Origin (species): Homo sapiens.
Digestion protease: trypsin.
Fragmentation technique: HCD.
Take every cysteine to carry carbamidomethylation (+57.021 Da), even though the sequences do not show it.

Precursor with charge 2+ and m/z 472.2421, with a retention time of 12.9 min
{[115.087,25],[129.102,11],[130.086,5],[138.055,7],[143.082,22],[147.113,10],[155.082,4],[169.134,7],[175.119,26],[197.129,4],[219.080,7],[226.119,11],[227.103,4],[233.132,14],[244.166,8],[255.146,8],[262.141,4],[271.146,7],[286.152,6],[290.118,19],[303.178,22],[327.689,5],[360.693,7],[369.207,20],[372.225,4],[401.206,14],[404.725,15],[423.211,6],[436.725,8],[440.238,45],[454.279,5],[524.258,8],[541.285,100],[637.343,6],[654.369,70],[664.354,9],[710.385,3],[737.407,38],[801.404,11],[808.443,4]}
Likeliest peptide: AAM(ox)ITHQR (99%)
Theoretical neutral mass: 942.4705 Da | Share of listed intensity explained: 82% | Bonds covered: 7 of 7 | From protein: Long-chain fatty acid transport protein 2 (SLC27A2, O14975) | Position in protein: 234-241 | Organism: Homo sapiens | Order not shown by the fragments: none
Labelled peaks:
175.12 → y1
303.18 → y2
440.24 → y3
541.29 → y4
271.15 → y4(2+)
654.37 → y5
327.69 → y5(2+)
801.40 → y6
401.21 → y6(2+)
436.73 → y7(2+)
143.08 → b2
290.12 → b3
286.15 → y2-NH3
423.21 → y3-NH3
524.26 → y4-NH3
262.14 → y4-H2O(2+)
637.34 → y5-NH3
737.41 → y6-CH4SO
369.21 → y6-CH4SO(2+)
808.44 → y7-CH4SO
404.73 → y7-CH4SO(2+)
226.12 → b3-CH4SO
115.09 → a2
219.08 → int AM(ox)